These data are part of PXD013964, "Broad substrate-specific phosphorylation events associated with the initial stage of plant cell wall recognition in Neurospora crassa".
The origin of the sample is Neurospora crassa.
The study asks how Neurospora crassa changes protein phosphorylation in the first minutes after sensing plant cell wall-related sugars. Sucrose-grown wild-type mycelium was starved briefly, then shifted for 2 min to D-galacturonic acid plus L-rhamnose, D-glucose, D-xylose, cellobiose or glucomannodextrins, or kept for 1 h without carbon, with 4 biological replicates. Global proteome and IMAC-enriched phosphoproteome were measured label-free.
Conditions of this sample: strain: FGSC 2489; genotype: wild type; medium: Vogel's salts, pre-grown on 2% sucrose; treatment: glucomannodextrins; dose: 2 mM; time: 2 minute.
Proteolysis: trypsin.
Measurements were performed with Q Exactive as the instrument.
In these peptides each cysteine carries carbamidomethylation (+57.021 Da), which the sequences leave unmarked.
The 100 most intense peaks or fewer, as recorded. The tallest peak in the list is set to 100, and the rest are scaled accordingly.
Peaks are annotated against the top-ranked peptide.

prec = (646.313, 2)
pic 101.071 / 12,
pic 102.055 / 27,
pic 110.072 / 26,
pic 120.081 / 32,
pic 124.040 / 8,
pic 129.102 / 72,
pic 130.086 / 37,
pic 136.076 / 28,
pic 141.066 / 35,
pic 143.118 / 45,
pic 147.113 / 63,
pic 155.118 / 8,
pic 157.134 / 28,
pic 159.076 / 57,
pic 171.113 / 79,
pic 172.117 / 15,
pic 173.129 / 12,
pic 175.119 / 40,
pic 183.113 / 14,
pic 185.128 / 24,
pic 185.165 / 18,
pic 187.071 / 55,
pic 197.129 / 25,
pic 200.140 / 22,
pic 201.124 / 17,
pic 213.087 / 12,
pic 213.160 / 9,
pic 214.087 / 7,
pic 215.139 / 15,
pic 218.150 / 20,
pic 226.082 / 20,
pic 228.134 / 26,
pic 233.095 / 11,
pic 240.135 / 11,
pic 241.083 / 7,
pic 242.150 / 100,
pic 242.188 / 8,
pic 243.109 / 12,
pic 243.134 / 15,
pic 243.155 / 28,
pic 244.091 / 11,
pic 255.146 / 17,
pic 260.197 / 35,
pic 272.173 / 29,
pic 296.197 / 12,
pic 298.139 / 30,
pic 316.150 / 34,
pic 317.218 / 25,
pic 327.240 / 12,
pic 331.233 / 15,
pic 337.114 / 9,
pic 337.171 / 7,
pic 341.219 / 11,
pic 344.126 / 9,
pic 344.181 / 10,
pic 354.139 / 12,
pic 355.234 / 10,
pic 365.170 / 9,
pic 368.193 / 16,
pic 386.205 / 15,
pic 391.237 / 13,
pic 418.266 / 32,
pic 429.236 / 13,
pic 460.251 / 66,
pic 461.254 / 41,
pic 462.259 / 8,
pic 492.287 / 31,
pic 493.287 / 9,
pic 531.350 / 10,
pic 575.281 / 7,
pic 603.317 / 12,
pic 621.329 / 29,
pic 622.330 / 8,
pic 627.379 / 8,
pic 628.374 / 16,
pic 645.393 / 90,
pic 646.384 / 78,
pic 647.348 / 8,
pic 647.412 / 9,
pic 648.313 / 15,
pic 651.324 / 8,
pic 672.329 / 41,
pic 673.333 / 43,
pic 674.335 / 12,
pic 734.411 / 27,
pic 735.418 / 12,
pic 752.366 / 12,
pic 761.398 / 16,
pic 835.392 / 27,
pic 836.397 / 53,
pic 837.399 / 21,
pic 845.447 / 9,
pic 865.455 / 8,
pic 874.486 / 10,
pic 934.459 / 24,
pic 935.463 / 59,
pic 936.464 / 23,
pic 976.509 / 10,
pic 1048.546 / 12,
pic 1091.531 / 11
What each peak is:
101.071 immonium Q
102.055 immonium E
129.102 y(1)-H2O
130.086 y(1)-NH3
147.113 y(1)
159.076 a(2)
187.071 b(2)
242.188 y(2)-H2O
260.197 y(2)
391.237 y(3)
492.287 y(4)
493.287 y(4) iso1
603.317 y(5)-H2O
621.329 y(5)
622.330 y(5) iso1
734.411 y(6)
735.418 y(6) iso1
845.447 y(7)-NH3
976.509 y(8)
Interpretation: GEENQLETMIK (firm)
PTMs: none
Chemical formula: C53H90N14O21S
Monoisotopic mass: 1290.6126 Da
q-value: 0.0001
Protein match: T-complex protein 1 subunit theta (NCU07567, Q7S1Y6)
Position in protein: 271-281
Organism: Neurospora crassa
Stretches of unproven order: G1-E2, N4-Q5